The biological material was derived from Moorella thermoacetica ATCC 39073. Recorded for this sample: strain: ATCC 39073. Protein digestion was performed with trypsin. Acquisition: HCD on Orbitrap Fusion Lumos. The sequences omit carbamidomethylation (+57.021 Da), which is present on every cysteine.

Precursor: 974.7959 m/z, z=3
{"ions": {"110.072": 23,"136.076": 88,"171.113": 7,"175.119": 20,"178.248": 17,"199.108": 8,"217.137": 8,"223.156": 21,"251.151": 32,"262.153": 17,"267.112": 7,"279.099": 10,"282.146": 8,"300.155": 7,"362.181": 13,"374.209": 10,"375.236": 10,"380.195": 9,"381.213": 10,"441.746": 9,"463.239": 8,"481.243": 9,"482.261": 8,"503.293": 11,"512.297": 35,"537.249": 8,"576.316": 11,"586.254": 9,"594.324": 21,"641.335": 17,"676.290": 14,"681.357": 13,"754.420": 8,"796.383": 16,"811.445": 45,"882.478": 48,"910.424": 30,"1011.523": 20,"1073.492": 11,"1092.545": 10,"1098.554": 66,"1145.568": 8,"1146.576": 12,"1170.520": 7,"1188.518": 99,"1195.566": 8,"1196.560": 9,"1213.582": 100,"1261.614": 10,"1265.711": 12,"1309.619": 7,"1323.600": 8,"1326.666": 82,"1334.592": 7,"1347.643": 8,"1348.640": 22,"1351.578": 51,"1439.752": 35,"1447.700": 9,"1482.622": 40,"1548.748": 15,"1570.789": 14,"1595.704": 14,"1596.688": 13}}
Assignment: HLETLSDNYDYMIIDSEAGLEHISR with an M+1 precursor
Reliability: highly likely, 90%
Lower-ranked matches: none found
Mods: none
Calculated mass: 2920.3549 Da
Intensity explained: 82%
Backbone bonds with an ion: 23 of 24
Observed mass: 2921.366 Da (M+1 peak)
Order not shown by the fragments: H1-L2
Identified fragments: 110.07 -> Imm-H, 136.08 -> Imm-Y, 171.11 -> GL internal, 175.12 -> y1, 223.16 -> a2, 251.15 -> b2, 262.15 -> y2, 279.10 -> YD internal, 282.15 -> GLE-H2O internal, 300.16 -> GLE internal, 362.18 -> b3-H2O, 375.24 -> y3, 380.20 -> b3, 441.75 -> y8++, 481.24 -> b4, 512.30 -> y4, 537.25 -> b9++, 576.32 -> b5-H2O, 586.25 -> b10-NH3++, 594.32 -> b5, 641.34 -> y5, 676.29 -> b11++, 681.36 -> b6, 754.42 -> y6, 796.38 -> b7, 811.45 -> y7, 882.48 -> y8, 910.42 -> b8, 1011.52 -> y9, 1073.49 -> b9, 1098.55 -> y10, 1188.52 -> b10, 1195.57 -> y11-H2O, 1196.56 -> y11-NH3, 1213.58 -> y11, 1326.67 -> y12, 1351.58 -> b11, 1439.75 -> y13, 1482.62 -> b12, 1570.79 -> y14, 1595.70 -> b13